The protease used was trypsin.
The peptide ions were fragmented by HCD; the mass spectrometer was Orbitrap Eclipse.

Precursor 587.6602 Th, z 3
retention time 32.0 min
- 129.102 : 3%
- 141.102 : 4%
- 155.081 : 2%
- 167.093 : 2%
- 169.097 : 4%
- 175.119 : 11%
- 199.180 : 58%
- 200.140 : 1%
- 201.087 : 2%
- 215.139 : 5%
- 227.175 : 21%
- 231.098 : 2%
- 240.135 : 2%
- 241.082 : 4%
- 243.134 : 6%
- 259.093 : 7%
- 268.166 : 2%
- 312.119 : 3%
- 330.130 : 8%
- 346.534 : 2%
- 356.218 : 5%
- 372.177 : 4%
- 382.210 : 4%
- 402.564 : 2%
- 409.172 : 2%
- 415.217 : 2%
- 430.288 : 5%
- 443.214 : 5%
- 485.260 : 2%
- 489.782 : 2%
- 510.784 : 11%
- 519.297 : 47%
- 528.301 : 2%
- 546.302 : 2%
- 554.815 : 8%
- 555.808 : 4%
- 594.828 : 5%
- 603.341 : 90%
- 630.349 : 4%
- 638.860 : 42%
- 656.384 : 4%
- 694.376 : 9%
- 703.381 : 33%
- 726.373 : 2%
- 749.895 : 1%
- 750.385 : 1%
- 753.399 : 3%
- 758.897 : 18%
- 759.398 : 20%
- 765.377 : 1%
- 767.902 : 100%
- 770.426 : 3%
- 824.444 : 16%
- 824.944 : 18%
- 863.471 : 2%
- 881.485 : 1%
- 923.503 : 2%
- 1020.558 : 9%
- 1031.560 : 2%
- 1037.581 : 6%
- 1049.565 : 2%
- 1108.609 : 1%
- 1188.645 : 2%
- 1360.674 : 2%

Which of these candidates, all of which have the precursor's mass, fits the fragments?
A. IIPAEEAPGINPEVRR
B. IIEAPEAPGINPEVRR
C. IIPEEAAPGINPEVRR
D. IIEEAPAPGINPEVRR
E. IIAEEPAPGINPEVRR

The answer is D, IIEEAPAPGINPEVRR. b and y ions matched: 11 for A, 13 for B, 11 for C, 15 for D and 12 for E.

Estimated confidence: confident, 99%
Explained peaks: y(1) at 175.119, y(3) at 430.288, y(5) at 656.384, y(6) at 770.426, y(9) at 1037.581, y(9) 2+ at 519.297, y(10) 2+ at 554.815, y(11) 2+ at 603.341, y(12) 2+ at 638.860, y(13) 2+ at 703.381, y(14) 2+ at 767.902, y(15) 2+ at 824.444, b(2) at 227.175, b(3) at 356.218, b(4) at 485.260, y(6)-NH3 at 753.399, y(8)-NH3 at 923.503, y(9)-NH3 at 1020.558, y(9)-NH3 2+ at 510.784, y(10)-NH3 2+ at 546.302, y(11)-NH3 at 1188.645, y(11)-NH3 2+ at 594.828, y(12)-NH3 2+ at 630.349, y(13)-H2O 2+ at 694.376, y(14)-H2O 2+ at 758.897, a(2) at 199.180, AP-CO internal at 141.102, PG internal at 155.081, AP internal at 169.097, EA internal at 201.087, IE-CO internal at 215.139, EE-CO internal at 231.098, APA internal at 240.135, EE-H2O internal at 241.082, IE internal at 243.134, EE internal at 259.093, PGI internal at 268.166, EEA-H2O internal at 312.119, EEA internal at 330.130, IEE internal at 372.177, PGIN internal at 382.210, IEEA internal at 443.214, y(14)-H2O 2+ isotope at 759.398, y(15) 2+ isotope at 824.944